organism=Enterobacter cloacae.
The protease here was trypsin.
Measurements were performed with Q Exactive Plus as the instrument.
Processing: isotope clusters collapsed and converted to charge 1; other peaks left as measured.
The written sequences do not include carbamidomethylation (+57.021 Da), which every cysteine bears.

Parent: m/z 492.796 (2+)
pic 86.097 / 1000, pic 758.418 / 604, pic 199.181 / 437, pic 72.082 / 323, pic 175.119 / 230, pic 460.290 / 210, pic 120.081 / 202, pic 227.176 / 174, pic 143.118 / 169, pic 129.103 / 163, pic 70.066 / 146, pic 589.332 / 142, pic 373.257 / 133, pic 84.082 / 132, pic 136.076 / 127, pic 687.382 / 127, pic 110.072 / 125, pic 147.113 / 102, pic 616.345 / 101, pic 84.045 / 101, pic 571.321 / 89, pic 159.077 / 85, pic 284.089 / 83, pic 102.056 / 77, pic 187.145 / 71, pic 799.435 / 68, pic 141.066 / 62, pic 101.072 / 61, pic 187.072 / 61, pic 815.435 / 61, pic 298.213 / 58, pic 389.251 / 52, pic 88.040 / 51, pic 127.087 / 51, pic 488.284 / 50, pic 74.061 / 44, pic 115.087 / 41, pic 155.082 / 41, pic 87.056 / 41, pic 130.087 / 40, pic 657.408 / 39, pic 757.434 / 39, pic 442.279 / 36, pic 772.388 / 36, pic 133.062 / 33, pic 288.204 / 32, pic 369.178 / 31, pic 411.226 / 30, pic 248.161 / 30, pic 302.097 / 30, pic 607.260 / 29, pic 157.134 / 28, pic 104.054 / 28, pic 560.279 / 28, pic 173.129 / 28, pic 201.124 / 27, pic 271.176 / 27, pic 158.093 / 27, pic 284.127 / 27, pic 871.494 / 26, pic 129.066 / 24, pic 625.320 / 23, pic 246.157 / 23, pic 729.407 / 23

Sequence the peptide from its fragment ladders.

The precursor has m/z 492.796 and charge 2+, which gives a neutral mass of 983.577 Da.

y series, read from the C-terminus, beginning at water plus a proton (19.018):
y1 175.119: +156.101 = R
y3 373.257: +198.138 = tentatively V + V
y4 488.284: +115.027 = tentatively D
y ion 616.345: +128.061 = possibly Q, or A + G (order not shown)
y ion 687.382: +71.037 = A
y ion 758.418: +71.036 = A
y ion 871.494: +113.076 = L/I
How far from the last y ion to MH+? 113.09 = L/I

Take a proton (1.007) as the start and read the b series from the N-terminus:
b2 227.176: +226.169 = tentatively L/I + L/I
b3 298.213: +71.037 = A

What the steps support is LLAA<128.061><115.027><198.138>R; they leave the rest open. Any L could be I.

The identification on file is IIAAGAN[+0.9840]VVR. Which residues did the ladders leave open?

GA accounts for the 128.061 gap (calc. 128.059).
N[+0.9840] accounts for the 115.027 gap (calc. 115.027).
VV accounts for the 198.138 gap (calc. 198.137).
Total: 983.576 Da calculated, 983.577 Da from the precursor.

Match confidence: confident
Fragment assignments: 86.097 is imm. L/I; 758.418 is y8; 199.181 is a2; 72.082 is imm. V; 175.119 is y1; 227.176 is b2; 373.257 is y3; 687.382 is y7; 616.345 is y6; 159.077 is internal AN[+0.9840]-CO; 101.072 is internal AG-CO; 187.072 is internal AN[+0.9840]; 298.213 is b3; 488.284 is y4; 158.093 is y1-NH3; 871.494 is y9; 129.066 is internal AG